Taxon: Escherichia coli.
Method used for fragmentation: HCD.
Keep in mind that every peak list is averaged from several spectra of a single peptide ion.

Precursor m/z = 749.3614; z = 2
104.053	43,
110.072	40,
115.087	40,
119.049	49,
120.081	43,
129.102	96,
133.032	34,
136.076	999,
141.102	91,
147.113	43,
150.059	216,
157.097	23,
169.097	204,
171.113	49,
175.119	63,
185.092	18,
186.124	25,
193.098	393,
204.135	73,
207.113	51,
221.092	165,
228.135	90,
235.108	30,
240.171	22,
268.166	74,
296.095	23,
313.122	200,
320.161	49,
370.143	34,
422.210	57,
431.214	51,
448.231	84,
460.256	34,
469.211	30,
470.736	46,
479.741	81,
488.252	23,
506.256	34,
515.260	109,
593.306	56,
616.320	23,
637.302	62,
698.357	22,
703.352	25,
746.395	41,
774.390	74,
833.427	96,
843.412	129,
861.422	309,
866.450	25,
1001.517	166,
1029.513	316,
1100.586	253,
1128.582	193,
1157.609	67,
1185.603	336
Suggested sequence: YAGRPASASPAVGYM, 0.99
Modifications: none; Chemical formula: C66H100N18O20S; Explained intensity: 91%; Protein's organism: Escherichia coli; Residues the ladder does not order: Y1-A2, G3-R4, P5-A6
Peaks accounted for:
ion	m/z
imm. M	104.053
VG-28 internal	129.102
imm. Y	136.076
PA-28 internal	141.102
y1	150.059
VG internal	157.097
PA internal	169.097
AV internal	171.113
SP internal	185.092
GY-28 internal	193.098
a2	207.113
GY internal	221.092
AVG internal	228.135
b2	235.108
PAV internal	268.166
y2	313.122
VGY internal	320.161
y3	370.143
b9-18^2	422.210
b9^2	431.214
b4	448.231
y4	469.211
b10-18^2	470.736
b10^2	479.741
PAVGY internal	488.252
b11-18^2	506.256
b11^2	515.260
b13^2	593.306
b6	616.320
y6	637.302
b7	703.352
a8	746.395
b8	774.390
a9	833.427
b9-18	843.412
b9	861.422
a11	1001.517
b11	1029.513
a12	1100.586
b12	1128.582
a13	1157.609
b13	1185.603